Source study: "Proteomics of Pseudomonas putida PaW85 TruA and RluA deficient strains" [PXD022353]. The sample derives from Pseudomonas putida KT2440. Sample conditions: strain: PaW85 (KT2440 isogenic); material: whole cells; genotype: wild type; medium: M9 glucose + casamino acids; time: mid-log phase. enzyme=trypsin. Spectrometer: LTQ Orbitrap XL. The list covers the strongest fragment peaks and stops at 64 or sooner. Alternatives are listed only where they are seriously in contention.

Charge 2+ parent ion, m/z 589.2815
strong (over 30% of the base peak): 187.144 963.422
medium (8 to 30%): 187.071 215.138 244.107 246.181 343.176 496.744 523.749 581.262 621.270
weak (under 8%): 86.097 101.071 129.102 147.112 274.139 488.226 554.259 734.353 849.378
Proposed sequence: TLNDLTEEDK
Estimated confidence: 0.99
Mods: none
Cleavages seen: 5 of 9
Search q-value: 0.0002
Protein match: Aminoacyl-adenylate hydrolase/purine nucleoside phosphoramidase (hinT, Q88QR0)
Location: 48-57
Species: Pseudomonas putida
Observed mass: 1176.548 Da
Residues whose order the peaks leave open: T1-L2, T6-D9
Assigned peaks: 147.11 = y1, 621.27 = y5, 734.35 = y6, 849.38 = y7, 963.42 = y8, 215.14 = b2, 129.10 = y1-H2O, 187.14 = a2, 86.10 = immonium L/I